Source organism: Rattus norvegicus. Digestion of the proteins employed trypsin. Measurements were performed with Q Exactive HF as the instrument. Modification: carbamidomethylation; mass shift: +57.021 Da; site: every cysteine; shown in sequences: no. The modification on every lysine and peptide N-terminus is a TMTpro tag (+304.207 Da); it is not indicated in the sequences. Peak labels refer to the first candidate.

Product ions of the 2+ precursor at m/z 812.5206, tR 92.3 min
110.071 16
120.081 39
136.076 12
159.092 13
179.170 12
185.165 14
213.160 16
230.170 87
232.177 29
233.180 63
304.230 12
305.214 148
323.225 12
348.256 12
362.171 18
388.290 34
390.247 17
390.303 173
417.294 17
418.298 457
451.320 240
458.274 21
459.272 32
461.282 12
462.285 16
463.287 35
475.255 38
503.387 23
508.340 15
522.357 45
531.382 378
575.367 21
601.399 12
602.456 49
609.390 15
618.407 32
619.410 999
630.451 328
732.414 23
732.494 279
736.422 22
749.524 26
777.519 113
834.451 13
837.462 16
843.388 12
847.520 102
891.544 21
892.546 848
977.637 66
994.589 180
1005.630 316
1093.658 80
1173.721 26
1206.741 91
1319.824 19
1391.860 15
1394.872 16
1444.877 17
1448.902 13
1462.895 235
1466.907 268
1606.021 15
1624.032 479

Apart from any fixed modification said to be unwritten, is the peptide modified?
No.

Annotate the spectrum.
y1 451.32
y2 522.36
y3 619.41
y4 732.49
y5 847.52
y6 994.59
y7 1093.66
y8 1206.74
b1 418.30
b2 531.38
b3 630.45
b4 777.52
b5 892.55
b6 1005.63
b8 1173.72
y3-H2O 601.40
a1 390.30
a2 503.39
a3 602.46
a4 749.52
a6 977.64
p 1624.03
int. LV-CO 185.17
int. LV 213.16
int. VFD 362.17
int. LVFD 475.26
immonium F 120.08
intact tag 305.21

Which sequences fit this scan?
ILVFDIPAK
Reliability: very high, 99%
Other candidates: none

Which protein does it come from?
WD repeat domain 54 (Wdr54, D3ZX63), residues 142 to 150.

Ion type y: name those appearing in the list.
y1, y2, y3, y4, y5, y6, y7 and y8.

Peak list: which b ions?
b1, b2, b3, b4, b5, b6 and b8.

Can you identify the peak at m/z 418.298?
The signal at m/z 418.298 corresponds to b1, namely the first residue (I), charge 1+.